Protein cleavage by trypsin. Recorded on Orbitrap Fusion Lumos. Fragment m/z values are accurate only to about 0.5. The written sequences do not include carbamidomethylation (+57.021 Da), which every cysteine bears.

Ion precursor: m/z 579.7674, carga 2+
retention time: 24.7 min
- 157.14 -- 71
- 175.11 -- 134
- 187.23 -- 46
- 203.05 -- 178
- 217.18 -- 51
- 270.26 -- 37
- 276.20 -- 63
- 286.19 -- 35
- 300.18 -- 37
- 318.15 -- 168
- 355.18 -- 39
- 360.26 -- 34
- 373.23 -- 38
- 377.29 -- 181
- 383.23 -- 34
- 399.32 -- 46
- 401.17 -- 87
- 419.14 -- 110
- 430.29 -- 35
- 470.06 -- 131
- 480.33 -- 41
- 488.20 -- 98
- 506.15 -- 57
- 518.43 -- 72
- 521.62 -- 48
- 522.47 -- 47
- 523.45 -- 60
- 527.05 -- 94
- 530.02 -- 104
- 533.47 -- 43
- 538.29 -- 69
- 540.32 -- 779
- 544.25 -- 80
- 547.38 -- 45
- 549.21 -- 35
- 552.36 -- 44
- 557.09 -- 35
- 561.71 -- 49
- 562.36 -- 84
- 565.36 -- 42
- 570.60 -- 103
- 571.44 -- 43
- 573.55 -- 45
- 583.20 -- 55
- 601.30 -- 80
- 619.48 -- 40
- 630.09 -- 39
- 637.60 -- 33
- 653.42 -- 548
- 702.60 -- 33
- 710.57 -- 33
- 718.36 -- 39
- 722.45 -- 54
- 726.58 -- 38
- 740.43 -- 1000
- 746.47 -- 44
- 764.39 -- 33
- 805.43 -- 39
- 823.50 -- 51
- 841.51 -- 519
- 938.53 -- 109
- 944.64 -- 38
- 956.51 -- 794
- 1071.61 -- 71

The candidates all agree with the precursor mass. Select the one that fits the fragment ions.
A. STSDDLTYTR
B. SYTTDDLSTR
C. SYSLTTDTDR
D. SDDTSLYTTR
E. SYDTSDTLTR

Choose D, SDDTSLYTTR. b and y ions that find a matching peak: 7 for A, 3 for B, 5 for C, 14 for D and 3 for E.

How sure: 99%
Annotation: y1-H2O = 157.14 | y1 or a2 = 175.11 | b2 = 203.05 | y2 = 276.20 | b3-H2O = 300.18 | b3 = 318.15 | y3-NH3 = 360.26 | y3 = 377.29 | b4-H2O = 401.17 | b4 = 419.14 | y8-H2O²⁺ = 470.06 | b5-H2O = 488.20 | b5 = 506.15 | y4 = 540.32 | prec-H2O²⁺ = 570.60 | b6-H2O = 601.30 | y5 = 653.42 | y6-H2O = 722.45 | y6 = 740.43 | b7-H2O = 764.39 | y7-H2O = 823.50 | y7 = 841.51 | y8-H2O = 938.53 | y8 = 956.51 | y9 = 1071.61